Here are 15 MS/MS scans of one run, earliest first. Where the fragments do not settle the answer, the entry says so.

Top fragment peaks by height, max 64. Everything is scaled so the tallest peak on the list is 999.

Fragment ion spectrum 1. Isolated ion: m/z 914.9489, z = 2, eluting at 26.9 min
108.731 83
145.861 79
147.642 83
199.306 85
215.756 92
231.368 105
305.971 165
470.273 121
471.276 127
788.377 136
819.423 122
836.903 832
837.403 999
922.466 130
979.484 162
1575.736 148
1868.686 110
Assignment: LPHKDGNSC[Carbamidomethyl]NVGSPFAK selected as M+1
Estimated probability: 60%
Matched peaks:
- y9, 979.484
- y8, 819.423

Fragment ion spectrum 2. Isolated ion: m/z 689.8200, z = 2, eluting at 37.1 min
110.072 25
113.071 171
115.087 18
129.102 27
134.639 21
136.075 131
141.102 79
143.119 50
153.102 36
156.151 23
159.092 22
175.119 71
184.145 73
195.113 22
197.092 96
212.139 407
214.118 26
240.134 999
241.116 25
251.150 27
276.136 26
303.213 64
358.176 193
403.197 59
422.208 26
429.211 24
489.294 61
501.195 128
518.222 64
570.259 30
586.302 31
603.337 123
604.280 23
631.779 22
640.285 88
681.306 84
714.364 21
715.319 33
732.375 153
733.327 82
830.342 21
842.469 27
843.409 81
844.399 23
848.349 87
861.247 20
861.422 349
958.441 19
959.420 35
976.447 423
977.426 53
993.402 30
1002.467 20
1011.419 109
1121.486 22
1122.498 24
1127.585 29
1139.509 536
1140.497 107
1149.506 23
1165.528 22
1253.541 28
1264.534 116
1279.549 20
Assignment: [Delta:H(2)C(2)]-VNYDEENWRK
Estimated probability: 45%
Matched peaks:
- b2, 240.134
- y8, 1139.509
- y7, 976.447
- a2, 212.139
- y6, 861.422
- y5-NH3++, 358.176
- y5, 732.375
- imm Y, 136.075
- b4-NH3, 501.195
- y4, 603.337
- precursor-NH3++, 681.306
- y6-H2O, 843.409
- y2, 303.213
- b4, 518.222
- y3, 489.294
- b3, 403.197
- y7-NH3, 959.420
- y4-NH3, 586.302
- y8++, 570.259
- y9, 1253.541
- y1-H2O, 129.102
- y6-H2O++, 422.208
- y8-NH3, 1122.498
- y6-NH3, 844.399
- imm W, 159.092
- y8-H2O, 1121.486
- y5-H2O, 714.364
- y7-H2O, 958.441

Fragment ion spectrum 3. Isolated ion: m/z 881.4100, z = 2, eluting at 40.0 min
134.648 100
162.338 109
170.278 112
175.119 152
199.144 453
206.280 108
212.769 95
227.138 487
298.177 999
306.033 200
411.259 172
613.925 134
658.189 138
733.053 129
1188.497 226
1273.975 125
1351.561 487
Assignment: [Delta:H(2)C(2)]-TVAIYSEQDTGQMHR
Estimated probability: 35%
Matched peaks:
- b3, 298.177
- y11, 1351.561
- b2, 227.138
- a2, 199.144
- y10, 1188.497
- b4, 411.259
- y1, 175.119

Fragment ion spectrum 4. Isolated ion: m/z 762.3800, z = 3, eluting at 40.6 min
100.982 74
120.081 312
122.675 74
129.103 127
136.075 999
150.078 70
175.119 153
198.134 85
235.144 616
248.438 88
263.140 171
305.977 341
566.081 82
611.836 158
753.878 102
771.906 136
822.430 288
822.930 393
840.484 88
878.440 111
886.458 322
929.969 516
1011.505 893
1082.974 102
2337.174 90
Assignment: VYYSQTTQTESRPLMGPGIR selected as M+1
Estimated probability: 90%
Matched peaks:
- imm Y, 136.075
- y18++, 1011.505
- a2, 235.144
- y17++, 929.969
- y15++ isotope, 822.930
- y16++, 886.458
- y15++, 822.430
- b2, 263.140
- y1, 175.119
- y14++, 771.906
- y8, 840.484

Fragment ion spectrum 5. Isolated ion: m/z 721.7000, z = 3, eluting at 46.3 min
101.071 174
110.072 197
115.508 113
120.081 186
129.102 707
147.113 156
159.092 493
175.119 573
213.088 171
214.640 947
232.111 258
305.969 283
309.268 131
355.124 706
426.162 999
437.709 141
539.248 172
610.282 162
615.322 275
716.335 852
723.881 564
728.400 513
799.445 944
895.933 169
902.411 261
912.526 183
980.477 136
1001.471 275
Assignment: SRQTQDWVLQSFEEPRR selected as M+1
Estimated probability: 90%
Matched peaks:
- y3++, 214.640
- b6, 716.335
- y1, 175.119
- y11++, 723.881
- imm W, 159.092
- b8, 1001.471
- b7, 902.411
- imm F, 120.081
- imm Q, 101.071
- y14++, 895.933

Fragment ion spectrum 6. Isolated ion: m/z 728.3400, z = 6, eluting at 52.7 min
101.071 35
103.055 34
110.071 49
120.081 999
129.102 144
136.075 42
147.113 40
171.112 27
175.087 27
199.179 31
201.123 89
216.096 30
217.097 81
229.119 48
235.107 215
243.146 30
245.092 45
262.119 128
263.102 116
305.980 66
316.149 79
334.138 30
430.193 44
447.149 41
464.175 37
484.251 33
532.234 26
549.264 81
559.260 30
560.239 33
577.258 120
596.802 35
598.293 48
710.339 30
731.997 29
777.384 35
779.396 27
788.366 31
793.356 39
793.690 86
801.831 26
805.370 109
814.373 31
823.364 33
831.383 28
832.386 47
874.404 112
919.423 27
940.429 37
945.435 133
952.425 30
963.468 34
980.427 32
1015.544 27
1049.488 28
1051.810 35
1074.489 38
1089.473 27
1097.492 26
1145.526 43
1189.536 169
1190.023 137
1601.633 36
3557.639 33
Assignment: FNSDLIDFASTSQAFNKVPSPHETKPDEDAEAFENHAEK selected as M+2
Estimated probability: 55%
Other candidates: FNSDLIDFASTSQAFN[Deamidated]KVPSPHETKPDEDAEAFENHAEK selected as M+1, probability 25%; FNSDLIDFASTSQ[Deamidated]AFNKVPSPHETKPDEDAEAFENHAEK selected as M+1, probability 10%
Matched peaks for the first candidate:
- imm F, 120.081
- DF-CO internal, 235.107
- y21++, 1189.536
- y1-H2O, 129.102
- y8, 945.435
- b2, 262.119
- b5, 577.258
- DF internal, 263.102
- y7, 874.404
- b7, 805.370
- DL-CO internal, 201.123
- y21+++ isotope, 793.690
- a5, 549.264
- SDL internal, 316.149
- imm H, 110.071
- y5, 598.293
- DL internal, 229.119
- b2-NH3, 245.092
- NSDL internal, 430.193
- y10, 1145.526
- b4-NH3, 447.149
- y1, 147.113
- y21+++, 793.356
- y9, 1074.489
- b4, 464.175
- imm Q, 101.071
- b5-NH3, 560.239
- y4, 484.251
- y17++, 980.427
- SQ internal, 216.096
- DFA internal, 334.138
- NK internal, 243.146
- b8, 952.425
- b5-H2O, 559.260
- y19+++, 731.997
- y19++, 1097.492

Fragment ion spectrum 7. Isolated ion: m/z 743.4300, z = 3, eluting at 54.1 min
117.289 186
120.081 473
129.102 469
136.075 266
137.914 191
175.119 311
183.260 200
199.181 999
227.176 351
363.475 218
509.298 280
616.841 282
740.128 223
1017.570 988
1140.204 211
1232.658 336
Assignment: LILNEVSLLGSAPGGKVEFKR selected as M+1
Estimated probability: 40%
Other candidates: LILN[Deamidated]EVSLLGSAPGGKVEFKR, probability 20%
Matched peaks for the first candidate:
- a2, 199.181
- imm F, 120.081
- b2, 227.176
- y1, 175.119
- y12++, 616.841
- y9++, 509.298

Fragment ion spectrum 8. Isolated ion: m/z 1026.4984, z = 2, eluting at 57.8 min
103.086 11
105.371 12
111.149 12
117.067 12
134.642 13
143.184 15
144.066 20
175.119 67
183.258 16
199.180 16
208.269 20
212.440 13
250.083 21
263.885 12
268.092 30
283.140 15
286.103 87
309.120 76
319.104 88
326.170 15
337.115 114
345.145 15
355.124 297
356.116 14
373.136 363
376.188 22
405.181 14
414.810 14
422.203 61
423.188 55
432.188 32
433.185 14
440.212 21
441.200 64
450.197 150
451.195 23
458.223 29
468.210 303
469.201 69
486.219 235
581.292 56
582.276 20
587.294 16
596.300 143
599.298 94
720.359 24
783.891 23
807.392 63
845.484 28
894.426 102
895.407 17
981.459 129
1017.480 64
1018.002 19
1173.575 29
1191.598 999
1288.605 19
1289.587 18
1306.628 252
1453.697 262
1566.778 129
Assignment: [Acetyl]-ENSLLFDPLSSSSSNKER
Estimated probability: 85%
Matched peaks:
- y11, 1191.598
- b3, 373.136
- b4-H2O, 468.210
- b3-H2O, 355.124
- y13, 1453.697
- y12, 1306.628
- b4, 486.219
- y11++, 596.300
- y14, 1566.778
- y9, 981.459
- y8, 894.426
- b5, 599.298
- b2, 286.103
- y1, 175.119
- precursor-H2O++, 1017.480
- y7, 807.392
- b5-H2O, 581.292
- b2-H2O, 268.092
- y11-H2O, 1173.575
- a4, 458.223
- y6, 720.359
- y14++, 783.891
- LFD internal, 376.188
- a1, 144.066
- b5-NH3, 582.276
- y12-H2O, 1288.605
- y12-NH3, 1289.587
- y11-H2O++, 587.294
- DPL internal, 326.170
- a3, 345.145

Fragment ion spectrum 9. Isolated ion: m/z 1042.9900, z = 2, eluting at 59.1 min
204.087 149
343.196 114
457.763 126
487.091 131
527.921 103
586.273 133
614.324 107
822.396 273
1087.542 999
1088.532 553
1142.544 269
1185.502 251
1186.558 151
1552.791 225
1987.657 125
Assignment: EGSSGN[Deamidated]PVTLQELWGPC[Carbamidomethyl]PR
Estimated probability: 40%
Other candidates: EGSSGNPVTLQELWGPC[Carbamidomethyl]PR selected as M+1, probability 20%
Matched peaks for the first candidate:
- y9, 1142.544
- y13, 1552.791
- y5, 586.273

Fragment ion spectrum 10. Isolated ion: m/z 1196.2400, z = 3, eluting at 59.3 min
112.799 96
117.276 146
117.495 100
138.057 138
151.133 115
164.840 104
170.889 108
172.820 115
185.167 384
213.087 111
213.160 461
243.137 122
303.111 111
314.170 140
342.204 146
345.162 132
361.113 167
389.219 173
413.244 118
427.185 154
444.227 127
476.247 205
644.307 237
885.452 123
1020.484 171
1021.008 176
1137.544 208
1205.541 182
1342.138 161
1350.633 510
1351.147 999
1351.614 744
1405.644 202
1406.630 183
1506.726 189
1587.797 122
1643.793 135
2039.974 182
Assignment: VLEAC[Carbamidomethyl]ALQPDVDSFPEGIHTSIGEQGMNLSGGQK selected as M+2
Estimated probability: 90%
Matched peaks:
- y26++, 1350.633
- b2, 213.160
- a2, 185.167
- b6, 644.307
- y22++, 1137.544
- y5, 476.247
- y27-H2O++, 1405.644
- y15, 1506.726
- y20, 2039.974
- y12, 1205.541
- y4, 389.219
- y20++, 1020.484
- y26-NH3++, 1342.138
- PDVD internal, 427.185
- b3, 342.204
- LEA internal, 314.170
- y16, 1643.793
- C[Carbamidomethyl]AL internal, 345.162
- b8, 885.452
- b4, 413.244
- AC[Carbamidomethyl]A internal, 303.111
- PD internal, 213.087

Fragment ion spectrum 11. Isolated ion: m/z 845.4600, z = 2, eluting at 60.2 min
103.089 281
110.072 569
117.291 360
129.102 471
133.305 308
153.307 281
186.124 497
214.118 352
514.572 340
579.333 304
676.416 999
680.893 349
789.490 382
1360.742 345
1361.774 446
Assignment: NVDPETMLLPYLRK selected as M+1
Estimated probability: 90%
Matched peaks:
- y5, 676.416
- a2, 186.124
- y1-H2O, 129.102
- y6, 789.490
- b2, 214.118
- y11++, 680.893
- y11, 1360.742

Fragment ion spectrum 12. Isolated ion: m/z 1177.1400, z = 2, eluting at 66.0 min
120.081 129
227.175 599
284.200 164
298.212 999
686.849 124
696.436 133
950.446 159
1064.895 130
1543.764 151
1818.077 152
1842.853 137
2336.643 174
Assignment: LLAIVADLYEQEQYSDLKIK selected as M+1
Estimated probability: 60%
Matched peaks:
- b3, 298.212
- b2, 227.175
- y12, 1543.764
- b7, 696.436

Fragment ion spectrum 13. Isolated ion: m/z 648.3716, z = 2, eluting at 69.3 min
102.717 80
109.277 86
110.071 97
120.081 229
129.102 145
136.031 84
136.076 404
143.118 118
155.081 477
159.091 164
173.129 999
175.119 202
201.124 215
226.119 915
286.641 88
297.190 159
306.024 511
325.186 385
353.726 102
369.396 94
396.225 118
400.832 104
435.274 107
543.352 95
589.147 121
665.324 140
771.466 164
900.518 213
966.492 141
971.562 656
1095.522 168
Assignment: [Delta:H(2)C(2)]-AGAVAEEVLAAIR
Estimated probability: 85%
Matched peaks:
- b3, 226.119
- y9, 971.562
- b2, 155.081
- b4, 325.186
- y8, 900.518
- y1, 175.119
- y7, 771.466
- a4, 297.190
- b5, 396.225

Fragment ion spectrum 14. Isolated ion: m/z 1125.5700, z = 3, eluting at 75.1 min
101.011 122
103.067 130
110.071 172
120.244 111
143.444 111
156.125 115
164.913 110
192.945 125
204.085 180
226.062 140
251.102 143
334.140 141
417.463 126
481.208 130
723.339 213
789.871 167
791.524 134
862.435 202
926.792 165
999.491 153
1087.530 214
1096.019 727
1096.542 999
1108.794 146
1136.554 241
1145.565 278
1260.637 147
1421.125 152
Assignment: SYTFELLTQVPSSILDLVDDHHGSTGGQTVR selected as M+2
Estimated probability: 60%
Matched peaks:
- y22++, 1145.565
- y11, 1136.554
- y21-NH3++, 1087.530
- b6-H2O, 723.339
- y9, 862.435
- imm H, 110.071
- y15++, 789.871
- y10, 999.491
- b2, 251.102
- b3-H2O, 334.140
- b4-H2O, 481.208

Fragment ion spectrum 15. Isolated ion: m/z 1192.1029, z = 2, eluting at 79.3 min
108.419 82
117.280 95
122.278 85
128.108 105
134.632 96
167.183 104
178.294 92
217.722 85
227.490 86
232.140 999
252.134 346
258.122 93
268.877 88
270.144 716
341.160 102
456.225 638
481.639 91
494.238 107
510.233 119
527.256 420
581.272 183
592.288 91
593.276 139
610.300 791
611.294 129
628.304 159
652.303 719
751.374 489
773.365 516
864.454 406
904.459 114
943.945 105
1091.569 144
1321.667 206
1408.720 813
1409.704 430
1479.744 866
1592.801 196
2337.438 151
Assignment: [Acetyl]-LNWATYLASTENIIVASFDGR
Estimated probability: 90%
Matched peaks:
- y2, 232.140
- y14, 1479.744
- y13, 1408.720
- b5-H2O, 610.300
- y6, 652.303
- b2, 270.144
- b3, 456.225
- b6-H2O, 773.365
- y7, 751.374
- b4, 527.256
- y8, 864.454
- b2-H2O, 252.134
- y12, 1321.667
- y15, 1592.801
- y5, 581.272
- b5, 628.304
- y10, 1091.569
- b5-NH3, 611.294
- b4-NH3, 510.233
- b7, 904.459
- y4, 494.238
- a1, 128.108
- WA internal, 258.122

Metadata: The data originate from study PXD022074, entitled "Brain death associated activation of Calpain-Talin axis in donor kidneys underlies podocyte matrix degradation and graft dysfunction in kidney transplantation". Sample source (organism): Homo sapiens. The sample: run type: fraction series; material: kidney cortex biopsy, pooled; fraction: gel slice 06. The proteins underwent trypsin digestion. Acquisition instrument: Q Exactive HF.